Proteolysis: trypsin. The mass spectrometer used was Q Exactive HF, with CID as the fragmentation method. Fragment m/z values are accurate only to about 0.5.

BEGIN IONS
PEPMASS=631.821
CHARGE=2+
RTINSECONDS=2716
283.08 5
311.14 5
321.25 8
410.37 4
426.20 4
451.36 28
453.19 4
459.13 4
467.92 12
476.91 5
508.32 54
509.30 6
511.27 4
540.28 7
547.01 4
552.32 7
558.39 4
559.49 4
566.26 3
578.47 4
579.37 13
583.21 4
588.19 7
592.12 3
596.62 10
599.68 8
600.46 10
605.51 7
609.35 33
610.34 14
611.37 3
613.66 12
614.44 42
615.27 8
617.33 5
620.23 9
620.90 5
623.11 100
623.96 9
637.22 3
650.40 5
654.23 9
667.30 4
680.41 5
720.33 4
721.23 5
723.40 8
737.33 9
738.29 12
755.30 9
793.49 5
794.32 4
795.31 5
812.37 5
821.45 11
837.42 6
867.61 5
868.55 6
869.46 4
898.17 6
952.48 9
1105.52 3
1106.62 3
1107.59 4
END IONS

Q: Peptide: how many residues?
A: The peptide is 8 residues long.

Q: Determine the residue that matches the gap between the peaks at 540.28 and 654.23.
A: A gap of 113.95 fits asparagine (N), residue mass 114.04.

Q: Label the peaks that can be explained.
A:
451.36 → y1 +K[TMTpro]
508.32 → y2 +G
609.35 → y3 +T
723.40 → y4 +N
837.42 → y5 +N
952.48 → y6 +D
558.39 → y7²⁺ +Y
311.14 → b2 +FY
426.20 → b3 +D
540.28 → b4 +N
654.23 → b5 +N
755.30 → b6 +T
812.37 → b7 +G
467.92 → y6-H2O²⁺
637.22 → b5-NH3
737.33 → b6-H2O
738.29 → b6-NH3
795.31 → b7-NH3
283.08 → a2
623.11 → precursor-H2O²⁺
509.30 → y2 13C
610.34 → y3 13C

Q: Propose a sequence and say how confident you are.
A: {"FYDNNTGK[TMTpro]": 0.99}

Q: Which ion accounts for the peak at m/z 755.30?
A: m/z 755.30: b6, the first 6 residues (FYDNNT), charge 1+.